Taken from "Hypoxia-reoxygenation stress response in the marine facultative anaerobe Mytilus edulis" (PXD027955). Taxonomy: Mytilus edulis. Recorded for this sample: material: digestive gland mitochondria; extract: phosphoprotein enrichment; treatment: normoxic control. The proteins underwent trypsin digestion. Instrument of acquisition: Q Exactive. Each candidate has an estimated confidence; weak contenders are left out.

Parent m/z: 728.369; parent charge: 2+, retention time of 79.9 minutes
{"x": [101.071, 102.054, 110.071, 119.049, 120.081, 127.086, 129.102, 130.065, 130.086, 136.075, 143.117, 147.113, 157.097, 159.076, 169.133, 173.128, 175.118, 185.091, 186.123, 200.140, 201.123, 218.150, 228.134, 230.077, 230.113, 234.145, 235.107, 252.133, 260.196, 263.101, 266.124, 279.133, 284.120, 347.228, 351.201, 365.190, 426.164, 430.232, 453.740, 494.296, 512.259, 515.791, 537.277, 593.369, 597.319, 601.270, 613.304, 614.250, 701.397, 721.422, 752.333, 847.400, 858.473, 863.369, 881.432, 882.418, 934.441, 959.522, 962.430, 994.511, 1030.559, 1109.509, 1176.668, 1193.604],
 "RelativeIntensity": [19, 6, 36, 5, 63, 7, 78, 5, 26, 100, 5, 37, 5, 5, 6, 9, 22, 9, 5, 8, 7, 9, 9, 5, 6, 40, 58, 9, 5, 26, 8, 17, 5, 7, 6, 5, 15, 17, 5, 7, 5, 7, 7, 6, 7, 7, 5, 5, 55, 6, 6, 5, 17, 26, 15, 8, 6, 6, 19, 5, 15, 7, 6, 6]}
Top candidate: DFYATHQVFLSK, firm
Monoisotopic mass: 1454.7194 Da
Explained intensity: 70%
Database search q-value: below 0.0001
Peak identities:
101.071 → imm Q
110.071 → imm H
120.081 → imm F
129.102 → y1-18
130.086 → y1-17
136.075 → imm Y
147.113 → y1
173.128 → int(LS-28)
200.140 → int(QV-28)
201.123 → int(LS)
228.134 → int(QV)
234.145 → y2
235.107 → a2
263.101 → b2
266.124 → int(HQ)
347.228 → y3
365.190 → int(HQV)
426.164 → b3
494.296 → y4
512.259 → int(HQVF)
515.791 → y9(2+)
593.369 → y5
597.319 → y10(2+)
721.422 → y6
858.473 → y7
863.369 → b7
934.441 → a8
959.522 → y8
962.430 → b8
1030.559 → y9
1109.509 → b9